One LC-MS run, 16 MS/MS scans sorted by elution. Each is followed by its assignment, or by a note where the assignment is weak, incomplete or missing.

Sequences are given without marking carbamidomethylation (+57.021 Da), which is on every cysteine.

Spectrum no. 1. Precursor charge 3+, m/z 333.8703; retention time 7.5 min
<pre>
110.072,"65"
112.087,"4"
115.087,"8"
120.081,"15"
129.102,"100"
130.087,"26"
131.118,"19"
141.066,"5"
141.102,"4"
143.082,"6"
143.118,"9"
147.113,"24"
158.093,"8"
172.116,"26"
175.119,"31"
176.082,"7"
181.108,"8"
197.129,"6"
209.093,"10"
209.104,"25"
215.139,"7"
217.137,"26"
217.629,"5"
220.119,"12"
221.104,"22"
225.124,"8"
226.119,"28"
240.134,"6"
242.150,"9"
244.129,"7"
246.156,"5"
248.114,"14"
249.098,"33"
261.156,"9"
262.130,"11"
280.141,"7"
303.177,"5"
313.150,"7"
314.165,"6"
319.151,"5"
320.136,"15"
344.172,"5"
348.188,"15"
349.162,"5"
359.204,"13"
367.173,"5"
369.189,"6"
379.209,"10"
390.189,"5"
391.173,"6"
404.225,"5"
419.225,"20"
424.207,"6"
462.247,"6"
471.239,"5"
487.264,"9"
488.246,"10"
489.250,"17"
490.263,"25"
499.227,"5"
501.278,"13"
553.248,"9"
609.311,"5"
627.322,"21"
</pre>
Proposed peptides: {"KLKEPTQR": "90%"}
Explained intensity: 8%; Backbone bonds with an ion: 4 of 7; From protein: Nuclear RNA export factor 1 (Nxf1, Q99JX7); Taxon: Mus musculus; Neutral mass: 998.589 Da
Identified fragments: 112.087: Imm-R-NH3, 158.093: y1-NH3, 175.119: y1, 303.177: y2, 404.225: y3, 501.278: y4

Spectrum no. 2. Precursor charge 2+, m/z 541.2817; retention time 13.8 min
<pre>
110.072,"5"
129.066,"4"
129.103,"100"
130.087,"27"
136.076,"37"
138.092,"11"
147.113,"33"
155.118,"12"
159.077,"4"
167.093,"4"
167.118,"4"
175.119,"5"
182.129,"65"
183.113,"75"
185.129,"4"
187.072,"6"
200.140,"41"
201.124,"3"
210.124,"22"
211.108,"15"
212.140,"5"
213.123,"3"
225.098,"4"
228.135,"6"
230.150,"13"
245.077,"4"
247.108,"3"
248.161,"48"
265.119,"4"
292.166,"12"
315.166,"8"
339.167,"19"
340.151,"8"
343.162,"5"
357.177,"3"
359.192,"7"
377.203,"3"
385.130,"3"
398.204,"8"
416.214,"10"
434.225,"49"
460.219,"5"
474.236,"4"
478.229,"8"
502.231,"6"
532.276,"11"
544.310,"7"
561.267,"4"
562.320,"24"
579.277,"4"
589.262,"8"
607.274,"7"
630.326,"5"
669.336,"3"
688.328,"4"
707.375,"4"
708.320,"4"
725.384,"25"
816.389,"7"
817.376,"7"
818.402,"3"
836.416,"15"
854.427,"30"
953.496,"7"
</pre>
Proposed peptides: {"QDIYKESAK": "90%"}
Explained intensity: 46%; Backbone bonds with an ion: 5 of 8; Neutral mass: 1080.549 Da
Identified fragments: 129.103: y1-H2O, 130.087: y1-NH3, 136.076: Imm-Y, 147.113: y1, 200.140: y2-H2O, 201.124: y2-NH3, 339.167: b3-H2O, 340.151: b3-NH3, 357.177: b3, 416.214: y4-H2O, 434.225: y4, 502.231: b4-H2O, 532.276: precursor-H2O++, 544.310: y5-H2O, 562.320: y5, 630.326: b5-H2O, 707.375: y6-H2O, 725.384: y6, 953.496: y8

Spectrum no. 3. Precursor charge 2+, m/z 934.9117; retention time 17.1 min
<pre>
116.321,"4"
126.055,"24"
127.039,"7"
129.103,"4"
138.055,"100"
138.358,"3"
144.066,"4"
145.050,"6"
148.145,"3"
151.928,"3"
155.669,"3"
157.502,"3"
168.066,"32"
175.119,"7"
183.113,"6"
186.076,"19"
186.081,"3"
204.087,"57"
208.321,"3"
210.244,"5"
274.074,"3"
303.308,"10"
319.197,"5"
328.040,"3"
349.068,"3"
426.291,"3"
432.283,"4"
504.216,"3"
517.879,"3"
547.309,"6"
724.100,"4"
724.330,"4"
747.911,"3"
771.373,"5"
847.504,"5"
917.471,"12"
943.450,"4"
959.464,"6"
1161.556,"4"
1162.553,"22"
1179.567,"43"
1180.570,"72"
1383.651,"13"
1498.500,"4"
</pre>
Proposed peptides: no reliable match
Neutral mass: 1867.809 Da

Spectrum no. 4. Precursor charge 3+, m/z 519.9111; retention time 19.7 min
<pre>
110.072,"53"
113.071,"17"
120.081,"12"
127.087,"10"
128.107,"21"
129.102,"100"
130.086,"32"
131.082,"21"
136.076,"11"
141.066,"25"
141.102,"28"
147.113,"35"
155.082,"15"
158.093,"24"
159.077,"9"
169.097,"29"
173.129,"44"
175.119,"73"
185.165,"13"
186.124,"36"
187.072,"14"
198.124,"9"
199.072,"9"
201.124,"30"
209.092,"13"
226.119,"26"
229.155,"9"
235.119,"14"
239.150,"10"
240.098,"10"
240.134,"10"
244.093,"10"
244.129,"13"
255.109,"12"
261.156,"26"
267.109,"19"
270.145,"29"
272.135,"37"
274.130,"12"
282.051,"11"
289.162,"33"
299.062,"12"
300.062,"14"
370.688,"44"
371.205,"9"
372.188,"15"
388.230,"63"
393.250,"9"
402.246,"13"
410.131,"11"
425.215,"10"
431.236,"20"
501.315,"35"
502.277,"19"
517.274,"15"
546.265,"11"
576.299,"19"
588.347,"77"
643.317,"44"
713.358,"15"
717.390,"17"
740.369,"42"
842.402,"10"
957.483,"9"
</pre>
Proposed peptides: {"GTQDNSLEHSVENK": "90%"}
Explained intensity: 25%; Backbone bonds with an ion: 6 of 13; From protein: Coiled-coil domain-containing protein 138 (Ccdc138, Q0VF22); Taxon: Mus musculus; Neutral mass: 1556.711 Da
Identified fragments: 110.072: Imm-H, 129.102: y1-H2O, 130.086: y1-NH3, 131.082: y2++, 141.066: b2-H2O, 147.113: y1, 159.077: b2, 244.129: y2-NH3, 261.156: y2, 372.188: y3-H2O, 576.299: y5, 713.358: y6, 842.402: y7

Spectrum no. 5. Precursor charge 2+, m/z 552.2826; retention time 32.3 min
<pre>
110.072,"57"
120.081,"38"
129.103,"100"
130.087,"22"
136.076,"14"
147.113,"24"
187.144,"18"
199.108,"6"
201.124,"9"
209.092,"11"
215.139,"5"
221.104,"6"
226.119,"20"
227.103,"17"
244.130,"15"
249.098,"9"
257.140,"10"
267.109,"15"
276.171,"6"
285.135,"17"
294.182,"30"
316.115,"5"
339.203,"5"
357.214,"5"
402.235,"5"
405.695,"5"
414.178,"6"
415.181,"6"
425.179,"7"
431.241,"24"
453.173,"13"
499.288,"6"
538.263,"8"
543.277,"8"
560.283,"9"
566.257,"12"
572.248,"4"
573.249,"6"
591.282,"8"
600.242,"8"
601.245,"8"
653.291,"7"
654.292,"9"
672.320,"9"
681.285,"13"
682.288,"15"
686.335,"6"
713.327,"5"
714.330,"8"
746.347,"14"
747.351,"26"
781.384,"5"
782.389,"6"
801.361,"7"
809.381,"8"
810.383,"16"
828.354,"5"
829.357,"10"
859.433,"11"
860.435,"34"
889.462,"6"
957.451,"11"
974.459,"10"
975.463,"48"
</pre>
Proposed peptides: not identified
Neutral mass: 1102.551 Da

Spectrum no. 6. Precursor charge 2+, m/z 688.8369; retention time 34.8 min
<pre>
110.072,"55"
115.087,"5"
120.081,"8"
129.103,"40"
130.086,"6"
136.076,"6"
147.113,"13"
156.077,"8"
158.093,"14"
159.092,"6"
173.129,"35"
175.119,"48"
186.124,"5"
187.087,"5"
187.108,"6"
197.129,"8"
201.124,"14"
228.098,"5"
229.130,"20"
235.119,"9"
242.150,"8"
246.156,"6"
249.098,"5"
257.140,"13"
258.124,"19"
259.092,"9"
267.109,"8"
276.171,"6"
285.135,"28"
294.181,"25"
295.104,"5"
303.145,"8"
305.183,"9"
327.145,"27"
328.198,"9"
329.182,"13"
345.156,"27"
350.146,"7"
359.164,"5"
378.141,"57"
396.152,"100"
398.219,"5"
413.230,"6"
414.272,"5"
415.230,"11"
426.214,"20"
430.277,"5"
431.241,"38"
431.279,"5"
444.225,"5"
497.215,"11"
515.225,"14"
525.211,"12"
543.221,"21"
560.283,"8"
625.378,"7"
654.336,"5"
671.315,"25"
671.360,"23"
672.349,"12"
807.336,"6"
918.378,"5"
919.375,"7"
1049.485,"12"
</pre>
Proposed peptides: {"SLQLQDEEESAK": "90%"}
Explained intensity: 14%; Backbone bonds with an ion: 5 of 11; From protein: Outer dynein arm-docking complex subunit 1 (Odad1, Q3UX62); Taxon: Mus musculus; Neutral mass: 1375.659 Da
Identified fragments: 129.103: y1-H2O, 130.086: y1-NH3, 147.113: y1, 173.129: a2, 201.124: b2, 305.183: y3, 329.182: b3, 807.336: y7, 918.378: y8-NH3

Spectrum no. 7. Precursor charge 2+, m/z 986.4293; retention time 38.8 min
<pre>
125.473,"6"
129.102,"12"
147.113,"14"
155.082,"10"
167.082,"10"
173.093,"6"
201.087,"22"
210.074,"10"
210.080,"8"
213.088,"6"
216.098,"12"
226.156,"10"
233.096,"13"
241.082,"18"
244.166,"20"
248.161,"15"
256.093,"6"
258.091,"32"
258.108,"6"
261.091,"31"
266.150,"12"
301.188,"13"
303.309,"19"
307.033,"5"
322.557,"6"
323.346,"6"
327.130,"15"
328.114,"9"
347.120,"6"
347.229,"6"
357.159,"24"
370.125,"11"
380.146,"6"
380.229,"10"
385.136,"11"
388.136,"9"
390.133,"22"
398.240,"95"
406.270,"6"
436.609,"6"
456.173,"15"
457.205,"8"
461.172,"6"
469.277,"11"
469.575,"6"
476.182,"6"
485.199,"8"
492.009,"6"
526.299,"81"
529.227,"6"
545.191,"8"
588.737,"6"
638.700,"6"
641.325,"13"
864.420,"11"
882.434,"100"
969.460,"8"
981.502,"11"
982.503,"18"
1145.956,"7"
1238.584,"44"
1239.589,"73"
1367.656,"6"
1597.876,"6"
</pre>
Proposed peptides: no peptide assigned
Neutral mass: 1970.844 Da

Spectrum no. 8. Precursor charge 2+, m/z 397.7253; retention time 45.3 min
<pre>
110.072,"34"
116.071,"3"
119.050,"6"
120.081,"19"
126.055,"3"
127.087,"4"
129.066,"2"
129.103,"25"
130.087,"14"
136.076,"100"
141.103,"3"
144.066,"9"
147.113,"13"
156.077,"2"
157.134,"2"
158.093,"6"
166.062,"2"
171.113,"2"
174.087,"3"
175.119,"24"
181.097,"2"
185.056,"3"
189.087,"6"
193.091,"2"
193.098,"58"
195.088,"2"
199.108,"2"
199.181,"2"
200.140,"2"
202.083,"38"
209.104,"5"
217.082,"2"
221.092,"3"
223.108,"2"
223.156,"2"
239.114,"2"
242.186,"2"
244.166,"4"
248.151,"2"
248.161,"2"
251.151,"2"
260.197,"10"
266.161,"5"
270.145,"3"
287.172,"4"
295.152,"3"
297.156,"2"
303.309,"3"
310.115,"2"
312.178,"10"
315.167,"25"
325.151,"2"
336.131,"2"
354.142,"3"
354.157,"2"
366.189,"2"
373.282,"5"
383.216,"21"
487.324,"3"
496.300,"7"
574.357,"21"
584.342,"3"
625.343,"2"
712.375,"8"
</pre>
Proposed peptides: {"GYSNLLK": "70%"}
Neutral mass: 793.436 Da
Identified fragments: 129.103: y1-H2O, 130.087: y1-NH3, 136.076: Imm-Y, 147.113: y1, 174.087: internal SN-CO, 193.098: a2, 202.083: internal SN, 221.092: b2, 242.186: y2-H2O, 244.166: y4++, 260.197: y2, 297.156: internal SNL-H2O, 315.167: internal SNL, 373.282: y3, 487.324: y4, 574.357: y5
Likely interfering peptide: DTHKSEIAHR (3+), giving 175.119: y1, 217.082: b2, 312.178: y2, 354.142: b3, 383.216: y3, 496.300: y4, 625.343: y5, 712.375: y6

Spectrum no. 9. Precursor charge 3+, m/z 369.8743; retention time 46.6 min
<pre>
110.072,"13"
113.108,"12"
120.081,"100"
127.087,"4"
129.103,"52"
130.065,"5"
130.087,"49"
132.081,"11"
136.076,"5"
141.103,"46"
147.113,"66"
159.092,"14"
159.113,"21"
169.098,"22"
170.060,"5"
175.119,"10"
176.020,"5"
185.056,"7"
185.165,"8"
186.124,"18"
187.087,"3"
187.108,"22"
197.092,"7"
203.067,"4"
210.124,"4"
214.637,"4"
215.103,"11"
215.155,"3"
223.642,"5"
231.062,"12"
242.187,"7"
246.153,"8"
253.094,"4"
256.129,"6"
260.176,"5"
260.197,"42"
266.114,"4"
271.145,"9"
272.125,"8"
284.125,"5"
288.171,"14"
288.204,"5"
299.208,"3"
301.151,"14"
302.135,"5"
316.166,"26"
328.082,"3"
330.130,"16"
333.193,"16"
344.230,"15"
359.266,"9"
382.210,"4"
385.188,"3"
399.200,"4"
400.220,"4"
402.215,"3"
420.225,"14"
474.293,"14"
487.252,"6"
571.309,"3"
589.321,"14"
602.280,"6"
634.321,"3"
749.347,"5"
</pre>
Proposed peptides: none found
Neutral mass: 1106.601 Da

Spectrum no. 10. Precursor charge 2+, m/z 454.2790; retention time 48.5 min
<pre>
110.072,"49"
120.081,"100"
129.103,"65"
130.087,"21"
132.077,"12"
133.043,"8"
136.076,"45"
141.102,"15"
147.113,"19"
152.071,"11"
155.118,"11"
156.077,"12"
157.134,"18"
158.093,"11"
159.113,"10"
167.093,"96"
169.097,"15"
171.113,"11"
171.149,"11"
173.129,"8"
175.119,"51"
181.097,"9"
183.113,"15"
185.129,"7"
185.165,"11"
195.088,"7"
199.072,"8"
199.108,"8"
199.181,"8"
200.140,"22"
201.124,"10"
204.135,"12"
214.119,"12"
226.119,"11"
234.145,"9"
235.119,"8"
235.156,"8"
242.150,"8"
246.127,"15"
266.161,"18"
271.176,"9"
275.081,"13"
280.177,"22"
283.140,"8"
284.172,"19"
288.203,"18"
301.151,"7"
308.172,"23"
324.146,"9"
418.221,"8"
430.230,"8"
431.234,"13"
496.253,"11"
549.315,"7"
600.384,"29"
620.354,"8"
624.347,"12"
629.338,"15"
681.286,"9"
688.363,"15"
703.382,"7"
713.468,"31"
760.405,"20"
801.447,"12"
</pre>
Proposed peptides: no confident match
Neutral mass: 906.543 Da

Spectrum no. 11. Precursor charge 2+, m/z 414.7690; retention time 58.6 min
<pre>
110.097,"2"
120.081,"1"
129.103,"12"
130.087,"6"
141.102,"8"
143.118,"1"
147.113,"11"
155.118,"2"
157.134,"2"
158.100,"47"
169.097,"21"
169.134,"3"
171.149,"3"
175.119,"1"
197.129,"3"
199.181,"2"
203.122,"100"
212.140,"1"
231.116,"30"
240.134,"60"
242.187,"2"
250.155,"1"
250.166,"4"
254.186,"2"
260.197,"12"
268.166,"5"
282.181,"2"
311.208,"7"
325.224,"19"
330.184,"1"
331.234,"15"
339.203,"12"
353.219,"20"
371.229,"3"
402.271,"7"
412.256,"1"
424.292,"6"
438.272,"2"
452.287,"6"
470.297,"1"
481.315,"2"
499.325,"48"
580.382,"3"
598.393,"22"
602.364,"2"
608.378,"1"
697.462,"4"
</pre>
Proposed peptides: unidentified
Neutral mass: 827.523 Da
Some peaks fit a peptide that may have been co-isolated: MVVPAALK (2+), giving 147.113: y1, 231.116: b2, 260.197: y2, 330.184: b3, 331.234: y3, 402.271: y4, 499.325: y5, 598.393: y6, 697.462: y7

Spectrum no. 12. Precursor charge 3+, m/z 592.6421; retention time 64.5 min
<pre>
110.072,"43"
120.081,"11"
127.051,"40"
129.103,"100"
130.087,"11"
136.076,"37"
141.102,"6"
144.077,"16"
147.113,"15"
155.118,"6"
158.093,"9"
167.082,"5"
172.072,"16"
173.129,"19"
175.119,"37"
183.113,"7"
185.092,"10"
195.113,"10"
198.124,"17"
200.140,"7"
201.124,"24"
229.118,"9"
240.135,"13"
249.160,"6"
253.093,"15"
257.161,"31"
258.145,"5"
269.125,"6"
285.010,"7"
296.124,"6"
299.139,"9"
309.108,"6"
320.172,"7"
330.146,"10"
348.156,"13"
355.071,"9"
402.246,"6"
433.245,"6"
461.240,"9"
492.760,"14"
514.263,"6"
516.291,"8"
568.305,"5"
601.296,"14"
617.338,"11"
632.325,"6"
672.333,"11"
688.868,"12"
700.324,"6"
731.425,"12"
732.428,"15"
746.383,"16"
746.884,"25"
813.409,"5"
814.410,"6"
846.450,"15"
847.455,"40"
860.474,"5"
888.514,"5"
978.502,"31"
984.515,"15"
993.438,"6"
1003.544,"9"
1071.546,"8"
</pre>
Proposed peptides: no confident match
Neutral mass: 1774.904 Da

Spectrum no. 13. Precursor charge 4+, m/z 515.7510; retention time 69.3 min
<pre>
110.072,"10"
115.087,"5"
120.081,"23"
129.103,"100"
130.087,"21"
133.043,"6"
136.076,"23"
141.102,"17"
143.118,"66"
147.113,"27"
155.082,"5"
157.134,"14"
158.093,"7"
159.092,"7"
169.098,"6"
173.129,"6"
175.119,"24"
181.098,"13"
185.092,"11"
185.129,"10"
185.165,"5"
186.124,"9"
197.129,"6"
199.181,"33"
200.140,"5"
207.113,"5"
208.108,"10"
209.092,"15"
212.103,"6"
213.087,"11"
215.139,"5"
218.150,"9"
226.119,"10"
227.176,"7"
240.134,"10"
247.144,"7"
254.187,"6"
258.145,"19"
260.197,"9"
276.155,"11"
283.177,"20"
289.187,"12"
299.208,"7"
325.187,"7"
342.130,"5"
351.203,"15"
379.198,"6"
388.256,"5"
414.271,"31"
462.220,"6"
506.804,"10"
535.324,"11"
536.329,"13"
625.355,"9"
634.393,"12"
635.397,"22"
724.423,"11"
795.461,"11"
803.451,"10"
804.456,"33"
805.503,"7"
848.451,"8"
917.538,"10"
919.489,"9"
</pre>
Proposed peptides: unknown
Neutral mass: 2058.975 Da

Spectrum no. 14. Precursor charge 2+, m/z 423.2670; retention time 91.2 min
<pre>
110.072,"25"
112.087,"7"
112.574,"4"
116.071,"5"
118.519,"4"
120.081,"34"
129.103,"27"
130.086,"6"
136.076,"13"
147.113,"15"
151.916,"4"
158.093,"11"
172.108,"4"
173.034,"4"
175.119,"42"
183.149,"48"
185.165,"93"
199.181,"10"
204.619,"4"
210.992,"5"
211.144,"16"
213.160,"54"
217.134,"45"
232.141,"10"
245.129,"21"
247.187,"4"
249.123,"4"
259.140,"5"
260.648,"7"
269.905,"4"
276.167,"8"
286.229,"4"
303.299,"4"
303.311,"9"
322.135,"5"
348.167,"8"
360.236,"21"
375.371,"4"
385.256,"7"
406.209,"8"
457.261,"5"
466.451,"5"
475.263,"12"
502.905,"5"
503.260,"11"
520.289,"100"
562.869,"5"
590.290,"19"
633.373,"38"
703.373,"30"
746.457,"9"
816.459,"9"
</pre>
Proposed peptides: {"VLLPFTR": "80%"}
Neutral mass: 844.519 Da
Identified fragments: 112.087: Imm-R-NH3, 120.081: Imm-F, 158.093: y1-NH3, 175.119: y1, 185.165: a2, 213.160: b2, 217.134: internal PF-CO, 245.129: internal PF, 249.123: internal FT, 259.140: y2-NH3, 260.648: y4++, 276.167: y2, 406.209: y3-NH3, 503.260: y4-NH3, 520.289: y4, 633.373: y5, 746.457: y6
Likely interfering peptide: LPFPIIDDKGR (3+), giving 211.144: b2, 232.141: y2, 360.236: y3, 475.263: y4, 590.290: y5, 703.373: y6, 816.459: y7

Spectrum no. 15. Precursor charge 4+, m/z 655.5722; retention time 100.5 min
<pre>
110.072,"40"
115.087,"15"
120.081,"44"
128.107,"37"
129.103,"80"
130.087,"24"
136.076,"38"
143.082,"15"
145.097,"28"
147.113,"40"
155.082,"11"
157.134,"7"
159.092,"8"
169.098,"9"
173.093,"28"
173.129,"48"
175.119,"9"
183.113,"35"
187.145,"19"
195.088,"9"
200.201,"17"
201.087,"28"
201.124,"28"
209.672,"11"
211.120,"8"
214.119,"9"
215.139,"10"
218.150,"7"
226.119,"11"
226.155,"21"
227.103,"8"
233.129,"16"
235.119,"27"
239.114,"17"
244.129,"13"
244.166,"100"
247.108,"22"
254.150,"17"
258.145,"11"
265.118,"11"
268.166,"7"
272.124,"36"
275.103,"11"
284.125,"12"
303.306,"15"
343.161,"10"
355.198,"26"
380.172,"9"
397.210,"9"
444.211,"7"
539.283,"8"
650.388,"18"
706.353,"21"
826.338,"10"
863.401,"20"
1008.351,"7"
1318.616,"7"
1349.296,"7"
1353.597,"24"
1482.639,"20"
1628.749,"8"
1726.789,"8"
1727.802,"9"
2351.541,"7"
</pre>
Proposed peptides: {"VTAAEALTHPYFESLRDTEDEPK": "90%"}
Explained intensity: 51%; Backbone bonds with an ion: 6 of 22; From protein: Mitogen-activated protein kinase 12 (Mapk12, O08911); Taxon: Mus musculus; Neutral mass: 2618.260 Da
Identified fragments: 110.072: Imm-H, 120.081: Imm-F, 129.103: y1-H2O, 130.087: y1-NH3, 136.076: Imm-Y, 147.113: y1, 173.129: a2, 183.113: b2-H2O, 201.124: b2, 226.119: internal TAA-H2O, 226.155: y2-H2O, 244.129: internal TAA, 244.166: y2, 254.150: b3-H2O, 272.124: internal AAE, 343.161: internal AAEA, 355.198: y3-H2O, 863.401: y14++, 1318.616: y11, 1628.749: y13

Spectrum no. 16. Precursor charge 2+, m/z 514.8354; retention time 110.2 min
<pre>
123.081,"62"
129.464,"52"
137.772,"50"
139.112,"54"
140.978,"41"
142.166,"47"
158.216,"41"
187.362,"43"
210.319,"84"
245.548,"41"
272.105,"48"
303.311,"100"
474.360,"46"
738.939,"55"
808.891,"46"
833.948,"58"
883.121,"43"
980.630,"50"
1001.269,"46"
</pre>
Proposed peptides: no confident match
Neutral mass: 1027.656 Da

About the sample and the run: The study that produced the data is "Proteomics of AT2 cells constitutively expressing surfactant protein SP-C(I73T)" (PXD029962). The material is from Mus musculus. Sample conditions: strain: C57BL/6J; material: isolated lung alveolar type 2 cells; genotype: wild type (WT/CreERT). The enzyme used for digestion was trypsin. Precursors were fragmented using HCD; instrument: Q Exactive HF.